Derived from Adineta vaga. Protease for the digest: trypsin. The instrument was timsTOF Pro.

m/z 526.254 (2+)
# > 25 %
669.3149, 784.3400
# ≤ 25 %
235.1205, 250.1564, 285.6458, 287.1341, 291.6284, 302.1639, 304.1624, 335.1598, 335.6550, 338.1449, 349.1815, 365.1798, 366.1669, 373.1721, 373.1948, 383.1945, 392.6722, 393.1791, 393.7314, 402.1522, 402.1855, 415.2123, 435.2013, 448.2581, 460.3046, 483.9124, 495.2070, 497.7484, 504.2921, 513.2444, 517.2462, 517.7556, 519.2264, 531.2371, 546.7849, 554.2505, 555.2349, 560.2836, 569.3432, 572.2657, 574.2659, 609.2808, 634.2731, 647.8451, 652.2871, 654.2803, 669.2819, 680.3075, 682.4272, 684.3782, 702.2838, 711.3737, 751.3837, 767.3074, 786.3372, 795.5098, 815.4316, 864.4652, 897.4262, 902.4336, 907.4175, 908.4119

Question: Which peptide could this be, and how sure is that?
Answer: GPIDPHMER [0.99]

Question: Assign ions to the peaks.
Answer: {"304.1624": "y2", "435.2013": "y3", "572.2657": "y4", "669.3149": "y5", "335.1598": "y5²⁺", "784.3400": "y6", "392.6722": "y6²⁺", "897.4262": "y7", "497.7484": "y8²⁺", "383.1945": "b4", "287.1341": "y2-NH3", "554.2505": "y4-H2O", "555.2349": "y4-NH3", "652.2871": "y5-NH3", "767.3074": "y6-NH3", "250.1564": "b3-H2O", "365.1798": "b4-H2O", "517.2462": "precursor-H2O²⁺", "235.1205": "internal-PH", "560.2836": "internal-PIDPH"}

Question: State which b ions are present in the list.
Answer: b4.

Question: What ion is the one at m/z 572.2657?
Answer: m/z 572.2657 is due to y4, that is, the last 4 residues (HMER), charge 1+.

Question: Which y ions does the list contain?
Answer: y2, y3, y4, y5, y6, y7 and y8.

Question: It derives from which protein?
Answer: dynamin GTPase (EDS130_LOCUS955, A0A813N054, Adineta ricciae), residues 651 to 659; it is shared, with other genes numbering 7.